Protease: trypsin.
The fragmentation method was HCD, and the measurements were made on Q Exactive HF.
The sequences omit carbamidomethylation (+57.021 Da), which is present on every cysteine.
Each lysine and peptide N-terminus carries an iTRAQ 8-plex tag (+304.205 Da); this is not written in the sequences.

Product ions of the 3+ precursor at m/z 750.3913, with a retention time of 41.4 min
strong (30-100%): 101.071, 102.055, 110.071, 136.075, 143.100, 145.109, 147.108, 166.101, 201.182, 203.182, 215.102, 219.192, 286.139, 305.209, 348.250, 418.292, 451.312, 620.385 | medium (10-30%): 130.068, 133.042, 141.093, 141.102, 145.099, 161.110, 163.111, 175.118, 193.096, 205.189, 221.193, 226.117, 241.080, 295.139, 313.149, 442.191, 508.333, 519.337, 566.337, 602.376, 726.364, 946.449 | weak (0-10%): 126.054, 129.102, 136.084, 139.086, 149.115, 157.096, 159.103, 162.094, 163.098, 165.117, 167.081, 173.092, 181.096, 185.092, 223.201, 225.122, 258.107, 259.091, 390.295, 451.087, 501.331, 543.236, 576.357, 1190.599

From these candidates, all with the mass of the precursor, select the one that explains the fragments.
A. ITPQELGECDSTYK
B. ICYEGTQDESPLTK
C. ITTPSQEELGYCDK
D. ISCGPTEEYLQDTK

C, sequence ITTPSQEELGYCDK.

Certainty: high, 99%
Assigned peaks: 101.071 -> imm Q; 102.055 -> imm E; 133.042 -> imm C(cam); 136.075 -> imm Y; 305.209 -> cleaved tag; 313.149 -> int(PSQ); 390.295 -> a1; 418.292 -> b1; 451.312 -> y1; 501.331 -> b2-H2O; 519.337 -> b2; 566.337 -> y2; 602.376 -> b3-H2O; 620.385 -> b3; 726.364 -> y3; 946.449 -> y5; 1190.599 -> b8